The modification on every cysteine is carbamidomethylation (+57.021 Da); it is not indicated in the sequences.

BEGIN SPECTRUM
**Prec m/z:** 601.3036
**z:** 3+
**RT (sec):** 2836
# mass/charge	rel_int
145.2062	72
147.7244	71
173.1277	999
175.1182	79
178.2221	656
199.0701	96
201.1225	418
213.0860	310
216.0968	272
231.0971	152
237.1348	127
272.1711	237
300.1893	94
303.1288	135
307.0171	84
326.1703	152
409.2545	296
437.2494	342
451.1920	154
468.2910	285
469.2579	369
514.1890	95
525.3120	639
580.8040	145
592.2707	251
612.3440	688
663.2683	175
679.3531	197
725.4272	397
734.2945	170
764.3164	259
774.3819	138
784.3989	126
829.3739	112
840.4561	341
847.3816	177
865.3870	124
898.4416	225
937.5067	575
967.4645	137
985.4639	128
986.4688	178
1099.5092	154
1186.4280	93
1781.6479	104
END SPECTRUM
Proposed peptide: TEAYASELPDLSGPVPR
Posterior probability: 0.99
Also possible: none
Mods: none | Calculated monoisotopic mass: 1800.8894 Da | Error: -0.2 ppm | Intensity explained: 55% | Protein: DUF3566 domain-containing protein (MSMEG_0007, A0QNE2) | Position in protein: 94-110
Peak identities:
mz,ion
173.1277,internal LS-28
175.1182,y1
201.1225,internal LS
213.0860,b2-18
231.0971,b2
272.1711,y2
326.1703,internal LPD
468.2910,y4
469.2579,y9^2
525.3120,y5
612.3440,y6
725.4272,y7
734.2945,b7-18
840.4561,y8
847.3816,b8-18
865.3870,b8
937.5067,y9

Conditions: Sample species: Mycolicibacterium smegmatis. Conditions of this sample: material: cells; genotype: CarD-FLAG; treatment: anhydrotetracycline induction; dose: 1 ng/mL anhydrotetracycline; time: stationary phase (24 h); medium: Middlebrook 7H9 with 0.2% glycerol and 0.05% Tween 80; extract: anti-FLAG immunoprecipitation eluate. The proteins underwent trypsin digestion. Run on Orbitrap Fusion Lumos, fragmented with HCD.